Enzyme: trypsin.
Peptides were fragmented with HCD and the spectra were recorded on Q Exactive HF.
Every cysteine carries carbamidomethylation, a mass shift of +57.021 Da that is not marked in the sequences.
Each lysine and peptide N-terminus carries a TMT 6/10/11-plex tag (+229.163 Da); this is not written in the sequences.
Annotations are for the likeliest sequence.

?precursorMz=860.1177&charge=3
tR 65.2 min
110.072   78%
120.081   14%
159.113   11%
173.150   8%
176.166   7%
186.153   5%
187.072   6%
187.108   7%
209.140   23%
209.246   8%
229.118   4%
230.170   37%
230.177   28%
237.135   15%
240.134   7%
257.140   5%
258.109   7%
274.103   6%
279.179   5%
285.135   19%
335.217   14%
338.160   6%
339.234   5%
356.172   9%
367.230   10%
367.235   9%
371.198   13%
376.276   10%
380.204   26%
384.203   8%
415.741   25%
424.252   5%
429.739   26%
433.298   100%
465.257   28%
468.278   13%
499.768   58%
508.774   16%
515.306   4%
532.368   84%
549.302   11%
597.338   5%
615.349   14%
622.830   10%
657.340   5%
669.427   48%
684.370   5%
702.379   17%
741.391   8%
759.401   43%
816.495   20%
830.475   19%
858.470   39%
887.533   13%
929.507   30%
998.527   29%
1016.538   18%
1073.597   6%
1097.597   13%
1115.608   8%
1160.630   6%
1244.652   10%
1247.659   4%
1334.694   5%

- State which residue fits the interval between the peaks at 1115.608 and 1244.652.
  Observed difference: 129.044. Matching residue: glutamate (E). Residue mass: 129.043.

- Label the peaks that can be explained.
  376.276: y1; 433.298: y2; 532.368: y3; 669.427: y4; 335.217: y4^2; 816.495: y5; 887.533: y6; 1073.597: y8; 1160.630: y9; 1247.659: y10; 1334.694: y11; 367.230: b1; 468.278: b2; 615.349: b3; 702.379: b4; 759.401: b5; 380.204: b5^2; 858.470: b6; 429.739: b6^2; 929.507: b7; 465.257: b7^2; 1016.538: b8; 508.774: b8^2; 1115.608: b9; 1244.652: b10; 622.830: b10^2; 597.338: b3-18; 684.370: b4-18; 741.391: b5-18; 371.198: b5-18^2; 998.527: b8-18; 499.768: b8-18^2; 1097.597: b9-18; 549.302: b9-18^2; 657.340: b11-18^2; 339.234: a1; 830.475: a6; 159.113: int SV-28; 187.072: int GE; 187.108: int SV; 209.140: int HV-28; 229.118: int VE; 237.135: int HV; 257.140: int FH-28; 258.109: int GEA; 274.103: int SGE; 285.135: int FH; 356.172: int AFH; 384.203: int FHV; 110.072: immonium H; 120.081: immonium F; 230.170: cleaved tag

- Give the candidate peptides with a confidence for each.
  * HTFSGVASVESSSGEAFHVGK	very high